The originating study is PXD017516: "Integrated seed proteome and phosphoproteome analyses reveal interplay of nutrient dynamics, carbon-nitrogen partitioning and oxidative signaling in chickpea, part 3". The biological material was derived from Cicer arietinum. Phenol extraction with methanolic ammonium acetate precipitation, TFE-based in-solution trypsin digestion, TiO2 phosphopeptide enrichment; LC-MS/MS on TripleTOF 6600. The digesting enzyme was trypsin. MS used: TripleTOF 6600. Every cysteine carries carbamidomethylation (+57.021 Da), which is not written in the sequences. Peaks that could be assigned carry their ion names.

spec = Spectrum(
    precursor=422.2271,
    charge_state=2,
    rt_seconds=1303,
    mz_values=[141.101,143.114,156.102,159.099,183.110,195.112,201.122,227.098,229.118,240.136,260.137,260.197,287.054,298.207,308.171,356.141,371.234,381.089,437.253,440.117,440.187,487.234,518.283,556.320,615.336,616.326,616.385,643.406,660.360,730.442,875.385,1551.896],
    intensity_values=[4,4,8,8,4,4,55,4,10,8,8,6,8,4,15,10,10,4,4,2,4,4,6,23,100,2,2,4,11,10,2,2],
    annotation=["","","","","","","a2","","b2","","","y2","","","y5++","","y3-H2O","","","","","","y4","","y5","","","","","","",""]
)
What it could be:
  DIPEEIK (prob. 0.75)
  DLPEEIK (prob. 0.05)
The I/L forms fit the peaks equally well.
Measured neutral mass: 842.440 Da